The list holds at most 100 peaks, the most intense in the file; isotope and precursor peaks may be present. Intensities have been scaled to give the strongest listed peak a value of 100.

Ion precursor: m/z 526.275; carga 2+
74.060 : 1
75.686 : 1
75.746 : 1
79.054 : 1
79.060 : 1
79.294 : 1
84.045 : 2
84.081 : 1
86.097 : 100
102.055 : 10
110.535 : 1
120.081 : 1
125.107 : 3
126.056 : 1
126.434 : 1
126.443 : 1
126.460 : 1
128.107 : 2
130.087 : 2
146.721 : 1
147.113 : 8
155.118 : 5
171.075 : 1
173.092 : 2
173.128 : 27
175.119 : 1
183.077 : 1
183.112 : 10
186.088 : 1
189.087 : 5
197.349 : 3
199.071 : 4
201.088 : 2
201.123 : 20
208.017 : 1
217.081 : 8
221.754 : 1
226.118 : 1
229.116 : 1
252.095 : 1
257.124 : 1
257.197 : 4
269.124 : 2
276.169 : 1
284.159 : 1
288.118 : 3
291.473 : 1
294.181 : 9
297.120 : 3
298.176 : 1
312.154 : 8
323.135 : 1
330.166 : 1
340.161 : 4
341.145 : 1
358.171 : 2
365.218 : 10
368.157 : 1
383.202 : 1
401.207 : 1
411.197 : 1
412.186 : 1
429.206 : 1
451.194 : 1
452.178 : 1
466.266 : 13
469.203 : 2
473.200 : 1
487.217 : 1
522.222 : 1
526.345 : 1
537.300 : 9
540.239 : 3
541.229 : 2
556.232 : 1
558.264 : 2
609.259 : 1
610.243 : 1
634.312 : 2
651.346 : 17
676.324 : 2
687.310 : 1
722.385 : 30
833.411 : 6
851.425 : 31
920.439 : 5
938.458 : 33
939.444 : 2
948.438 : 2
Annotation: 147.11 y1+ +K, 294.18 y2+ +F, 365.22 y3+ +A, 466.27 y4+ +T, 537.30 y5+ +A, 651.35 y6+ +N, 722.39 y7+ +A, 851.43 y8+ +E, 938.46 y9+ +S, 201.12 b2+ +LS, 330.17 b3+ +E, 401.21 b4+ +A, 130.09 y1-NH3+, 276.17 y2-H2O+, 833.41 y8-H2O+, 920.44 y9-H2O+, 183.11 b2-H2O+, 312.15 b3-H2O+, 173.13 a2+, 173.09 internal-AT, 183.08 internal-EA-H2O, 186.09 internal-AN, 189.09 internal-SE-CO, 199.07 internal-SE-H2O, 201.09 internal-EA, 217.08 internal-SE, 257.12 internal-ANA, 288.12 internal-SEA, 358.17 internal-ANAT, 74.06 Imm-T, 84.05 Imm-E-H2O, 84.08 Imm-K-NH3, 86.10 Imm-L/I, 102.06 Imm-E, 120.08 Imm-F
Ranking:
- LSEANATAFK, probability 99%
Molecular formula: C46H74N12O16; Intensity explained: 85%; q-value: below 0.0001; From protein: RanBD1 domain-containing protein (SMACR_01674, A0A8S9A463); Location: 485-494; Measured neutral mass: 1050.535 Da

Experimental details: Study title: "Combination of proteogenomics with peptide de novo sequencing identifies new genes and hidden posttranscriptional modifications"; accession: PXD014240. Organism(s): Sordaria macrospora. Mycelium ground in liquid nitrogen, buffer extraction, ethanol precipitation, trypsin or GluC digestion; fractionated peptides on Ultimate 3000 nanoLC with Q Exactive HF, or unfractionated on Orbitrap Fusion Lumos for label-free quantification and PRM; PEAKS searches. Conditions of this sample: strain: R19027 (wild type); genotype: wild type; genome: PRJNA391581; material: mycelium; time: 7 days; medium: BMM liquid medium; method: trypsin digestion, pH 8. Proteolytic enzyme: trypsin.